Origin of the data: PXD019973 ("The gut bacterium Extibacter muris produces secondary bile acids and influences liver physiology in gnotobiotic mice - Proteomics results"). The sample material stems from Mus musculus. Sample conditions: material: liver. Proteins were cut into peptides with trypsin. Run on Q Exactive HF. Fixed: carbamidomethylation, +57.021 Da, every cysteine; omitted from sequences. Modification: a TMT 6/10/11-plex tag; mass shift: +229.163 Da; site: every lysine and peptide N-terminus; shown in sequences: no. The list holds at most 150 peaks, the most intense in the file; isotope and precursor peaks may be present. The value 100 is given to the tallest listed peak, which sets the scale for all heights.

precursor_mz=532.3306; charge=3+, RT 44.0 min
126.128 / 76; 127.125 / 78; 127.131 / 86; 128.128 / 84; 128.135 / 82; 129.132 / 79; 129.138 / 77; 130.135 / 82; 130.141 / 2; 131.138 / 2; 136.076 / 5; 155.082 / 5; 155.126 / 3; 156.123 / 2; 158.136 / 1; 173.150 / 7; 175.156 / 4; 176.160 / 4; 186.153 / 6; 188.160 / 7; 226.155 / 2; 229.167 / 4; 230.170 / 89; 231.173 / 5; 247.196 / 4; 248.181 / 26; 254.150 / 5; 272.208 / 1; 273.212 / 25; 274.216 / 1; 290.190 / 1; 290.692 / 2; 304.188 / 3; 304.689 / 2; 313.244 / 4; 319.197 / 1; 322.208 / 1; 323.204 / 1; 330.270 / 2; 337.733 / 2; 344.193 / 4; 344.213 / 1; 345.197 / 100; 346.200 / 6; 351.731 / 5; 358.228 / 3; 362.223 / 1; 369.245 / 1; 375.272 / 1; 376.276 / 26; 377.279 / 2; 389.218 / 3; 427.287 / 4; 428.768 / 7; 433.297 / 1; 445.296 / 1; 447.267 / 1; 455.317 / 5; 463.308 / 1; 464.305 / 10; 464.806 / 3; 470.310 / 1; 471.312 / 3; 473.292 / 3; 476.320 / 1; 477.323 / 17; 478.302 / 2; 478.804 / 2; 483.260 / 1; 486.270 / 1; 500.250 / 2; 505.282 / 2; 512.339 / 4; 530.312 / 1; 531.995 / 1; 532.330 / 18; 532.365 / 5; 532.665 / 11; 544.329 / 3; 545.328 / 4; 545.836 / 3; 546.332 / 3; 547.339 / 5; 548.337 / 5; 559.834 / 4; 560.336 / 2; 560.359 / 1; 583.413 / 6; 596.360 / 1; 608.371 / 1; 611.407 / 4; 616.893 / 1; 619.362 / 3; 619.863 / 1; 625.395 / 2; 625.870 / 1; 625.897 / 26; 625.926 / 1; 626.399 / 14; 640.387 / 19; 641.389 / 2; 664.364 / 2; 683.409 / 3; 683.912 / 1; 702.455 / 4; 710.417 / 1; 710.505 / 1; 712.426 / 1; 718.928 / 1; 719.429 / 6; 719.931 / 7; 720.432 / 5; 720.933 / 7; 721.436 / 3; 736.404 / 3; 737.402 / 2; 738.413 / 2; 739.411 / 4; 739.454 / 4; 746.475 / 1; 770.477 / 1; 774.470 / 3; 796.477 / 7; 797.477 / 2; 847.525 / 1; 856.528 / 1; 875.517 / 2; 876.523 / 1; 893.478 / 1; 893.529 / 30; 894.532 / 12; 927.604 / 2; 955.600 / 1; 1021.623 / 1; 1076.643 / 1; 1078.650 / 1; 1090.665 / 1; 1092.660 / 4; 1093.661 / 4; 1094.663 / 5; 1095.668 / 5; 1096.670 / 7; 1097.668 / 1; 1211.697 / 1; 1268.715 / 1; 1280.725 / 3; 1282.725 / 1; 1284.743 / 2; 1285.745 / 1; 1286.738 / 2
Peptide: DKFELQK
Est. probability: 60%
Observed mass: 1593.970 Da
Matched peaks:
345.20  b1
230.17  tag ion
127.13  reporter ion
128.13  reporter ion
128.14  reporter ion
130.14  reporter ion
129.13  reporter ion
127.13  reporter ion
129.14  reporter ion
126.13  reporter ion
893.53  y5
625.90  y6^2
376.28  y1
532.33  prec^3
626.40  y6^2 13C
894.53  y5 13C
532.67  prec^3 13C
346.20  b1 13C
231.17  tag ion 13C
351.73  b2^2
702.46  b2
131.14  reporter ion
130.14  reporter ion
875.52  y5-H2O
377.28  y1 13C
876.52  y5-H2O 13C
616.89  y6-H2O^2
447.27  y5^2